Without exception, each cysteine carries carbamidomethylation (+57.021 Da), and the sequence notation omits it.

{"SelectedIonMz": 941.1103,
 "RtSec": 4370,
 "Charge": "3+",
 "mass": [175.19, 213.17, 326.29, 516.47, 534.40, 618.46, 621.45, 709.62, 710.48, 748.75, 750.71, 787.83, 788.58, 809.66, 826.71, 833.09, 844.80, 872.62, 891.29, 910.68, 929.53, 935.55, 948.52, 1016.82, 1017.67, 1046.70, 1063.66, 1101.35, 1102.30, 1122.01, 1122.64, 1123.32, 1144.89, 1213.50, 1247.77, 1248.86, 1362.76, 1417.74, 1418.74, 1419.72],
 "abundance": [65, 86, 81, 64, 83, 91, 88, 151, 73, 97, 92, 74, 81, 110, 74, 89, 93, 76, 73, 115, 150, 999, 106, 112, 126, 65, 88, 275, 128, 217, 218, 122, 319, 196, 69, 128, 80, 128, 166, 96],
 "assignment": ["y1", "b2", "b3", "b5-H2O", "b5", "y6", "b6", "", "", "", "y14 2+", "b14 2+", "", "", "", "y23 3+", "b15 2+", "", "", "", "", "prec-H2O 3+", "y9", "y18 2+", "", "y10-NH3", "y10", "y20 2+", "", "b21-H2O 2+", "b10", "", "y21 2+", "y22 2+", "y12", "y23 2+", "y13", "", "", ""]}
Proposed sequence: [+42.0106]-IGIAHSPAWFEAHDLADSQDGASIDR [0.85]
Chemical formula: C123H181N35O42
Calculated monoisotopic mass: 2820.3103 Da
Error: -0.4 ppm
Backbone bonds with an ion: 15 of 25
Measured neutral mass: 2820.309 Da
Order not fixed by the main ion series: I1-G2, P7-A8, W9-F10, E11-A12, S18-D20, G21-D25

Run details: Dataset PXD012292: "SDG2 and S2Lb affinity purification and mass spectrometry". The sample was obtained from Arabidopsis thaliana. Experimental condition: material: seedlings; time: 10 days old. Protein cleavage by trypsin. MS instrument: Orbitrap Fusion. MS2 resolution: low (0.5 m/z tolerance).